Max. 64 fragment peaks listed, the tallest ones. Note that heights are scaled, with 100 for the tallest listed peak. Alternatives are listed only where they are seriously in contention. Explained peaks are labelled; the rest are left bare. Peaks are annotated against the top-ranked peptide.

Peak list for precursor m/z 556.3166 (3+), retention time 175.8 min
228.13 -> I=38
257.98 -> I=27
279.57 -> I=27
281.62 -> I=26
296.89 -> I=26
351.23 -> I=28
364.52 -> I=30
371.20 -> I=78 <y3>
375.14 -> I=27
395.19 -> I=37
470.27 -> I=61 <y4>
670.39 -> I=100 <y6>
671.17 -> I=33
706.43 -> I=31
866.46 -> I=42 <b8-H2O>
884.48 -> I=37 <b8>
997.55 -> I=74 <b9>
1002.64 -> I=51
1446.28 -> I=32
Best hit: KLETPVDTLLSVVD[Dehydrated]R
P(correct): 40%
Measured neutral mass: 1665.928 Da

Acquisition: Sample source (organism): Chlorobaculum tepidum TLS. Recorded for this sample: material: whole cell lysate; time: 40 hours post incubation. Proteins were proteolysed with trypsin. Fragmentation: HCD.